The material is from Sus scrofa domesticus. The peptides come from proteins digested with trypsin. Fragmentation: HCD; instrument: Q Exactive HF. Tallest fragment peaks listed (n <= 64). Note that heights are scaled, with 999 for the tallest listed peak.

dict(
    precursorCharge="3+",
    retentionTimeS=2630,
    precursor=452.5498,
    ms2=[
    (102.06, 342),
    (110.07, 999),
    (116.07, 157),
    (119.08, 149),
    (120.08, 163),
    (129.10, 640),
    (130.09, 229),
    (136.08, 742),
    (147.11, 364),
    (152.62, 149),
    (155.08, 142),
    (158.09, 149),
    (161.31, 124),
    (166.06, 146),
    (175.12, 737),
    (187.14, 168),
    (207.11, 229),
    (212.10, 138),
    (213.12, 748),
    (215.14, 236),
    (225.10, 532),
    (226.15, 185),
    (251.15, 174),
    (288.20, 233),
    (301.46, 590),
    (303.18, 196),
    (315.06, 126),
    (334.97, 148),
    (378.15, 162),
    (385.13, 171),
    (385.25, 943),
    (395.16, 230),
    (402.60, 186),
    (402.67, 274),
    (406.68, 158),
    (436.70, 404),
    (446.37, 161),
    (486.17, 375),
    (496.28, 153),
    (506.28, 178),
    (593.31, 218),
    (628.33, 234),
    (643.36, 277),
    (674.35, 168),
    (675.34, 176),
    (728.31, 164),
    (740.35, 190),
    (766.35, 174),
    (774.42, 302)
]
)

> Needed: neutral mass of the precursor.
From (m/z − 1.00728) × 3 we get 1354.628 Da.

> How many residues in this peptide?
The peptide has 11 residues.

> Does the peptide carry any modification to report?
The answer is yes: carbamidomethylation on C3.

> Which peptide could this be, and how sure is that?
SHC(+57.02)TLENEPLR
ID confidence: secure

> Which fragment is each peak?
| m/z | ion |
|---|---|
| 175.12 | y1 |
| 288.20 | y2 |
| 385.25 | y3 |
| 628.33 | y5 |
| 225.10 | b2 |
| 385.13 | b3 |
| 486.17 | b4 |
| 728.31 | b6 |
| 158.09 | y1-NH3 |
| 496.28 | y4-H2O |
| 740.35 | y6-NH3 |
| 102.06 | imm(E) |
| 110.07 | imm(H) |

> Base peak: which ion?
The m/z 110.07 peak is imm(H), meaning the immonium ion of histidine.

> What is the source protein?
C-type lectin domain family 14 member A (CLEC14A, F1SHL0), residues 101 to 111; number of other genes with the same peptide: 2.